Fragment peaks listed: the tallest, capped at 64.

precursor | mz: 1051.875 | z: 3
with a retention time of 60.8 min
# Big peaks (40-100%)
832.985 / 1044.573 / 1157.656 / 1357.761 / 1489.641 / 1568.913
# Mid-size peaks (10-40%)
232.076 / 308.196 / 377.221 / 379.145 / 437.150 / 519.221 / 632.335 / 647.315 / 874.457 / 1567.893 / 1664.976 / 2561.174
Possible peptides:
1. AC(cam)FEYTAKPSGYNPPISILGILEAEKER - 90%
Modified residues: carbamidomethylation on C2; Elemental formula: C142H221N35O44S; Monoisotopic mass: 3152.5852 Da; Share of listed intensity explained: 84%; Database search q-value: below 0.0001; Precursor neutral mass: 3152.603 Da; Residues whose order the peaks leave open: A1-C2, E4-N13, P15-I16, S17-I18, G20-I21, L22-E23, A24-R28
Annotated peaks: 832.985 (y15²⁺); 1044.573 (y9); 1357.761 (y12); 1157.656 (y10); 1489.641 (b13); 1567.893 (y14); 874.457 (y7); 1664.976 (y15); 632.335 (y5); 232.076 (b2); 379.145 (b3); 308.196 (int(PPI)); 519.221 (int(PSGYN)); 437.150 (int(C(cam)FE))

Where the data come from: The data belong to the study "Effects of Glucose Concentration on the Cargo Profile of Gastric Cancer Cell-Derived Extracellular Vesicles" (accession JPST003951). The origin of the sample is Mus musculus. Recorded for this sample: strain: GAN-KP gastric cancer cells; material: extracellular vesicles from conditioned medium. Digestion was done with trypsin. For these measurements the instrument was Q Exactive.